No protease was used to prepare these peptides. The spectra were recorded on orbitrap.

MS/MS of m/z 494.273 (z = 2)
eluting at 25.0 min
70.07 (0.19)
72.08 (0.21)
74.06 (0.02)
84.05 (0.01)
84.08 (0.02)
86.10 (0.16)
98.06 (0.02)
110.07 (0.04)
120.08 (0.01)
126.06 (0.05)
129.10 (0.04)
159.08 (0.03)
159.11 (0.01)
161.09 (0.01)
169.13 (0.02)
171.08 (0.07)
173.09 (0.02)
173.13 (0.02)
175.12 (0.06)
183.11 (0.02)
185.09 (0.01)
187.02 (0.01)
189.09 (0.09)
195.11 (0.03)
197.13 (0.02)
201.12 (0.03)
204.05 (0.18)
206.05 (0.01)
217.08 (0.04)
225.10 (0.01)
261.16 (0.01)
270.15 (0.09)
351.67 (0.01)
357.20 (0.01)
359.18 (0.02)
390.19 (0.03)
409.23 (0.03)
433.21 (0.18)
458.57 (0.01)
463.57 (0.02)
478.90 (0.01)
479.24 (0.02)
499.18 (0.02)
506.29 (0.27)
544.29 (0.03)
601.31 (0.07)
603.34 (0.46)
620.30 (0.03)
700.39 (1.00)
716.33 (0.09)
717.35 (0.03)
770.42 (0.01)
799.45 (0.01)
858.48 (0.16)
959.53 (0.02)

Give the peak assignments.
mz,ion
70.07,immonium P
72.08,immonium V
74.06,immonium T
110.07,immonium H
161.09,a2+
169.13,internal-VP-CO
171.08,b2-H2O+
173.13,internal-TV-CO
175.12,y1+
183.11,internal-TV-H2O
189.09,b2+
195.11,internal-PP
197.13,internal-VP
201.12,internal-TV
270.15,b3-H2O+
409.23,y3+
506.29,y4+
603.34,y5+
700.39,y6+
799.45,y7+

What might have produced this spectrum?
STVPPPPHR (0.99)

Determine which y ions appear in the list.
y1, y3, y4, y5, y6 and y7.

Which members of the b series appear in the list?
b2.

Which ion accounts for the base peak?
The signal at m/z 700.39 corresponds to y6+, namely the last 6 residues (PPPPHR), charge 1+.

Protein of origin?
Protein PRRC2C (PRRC2C, Q9Y520), residues 707 to 715.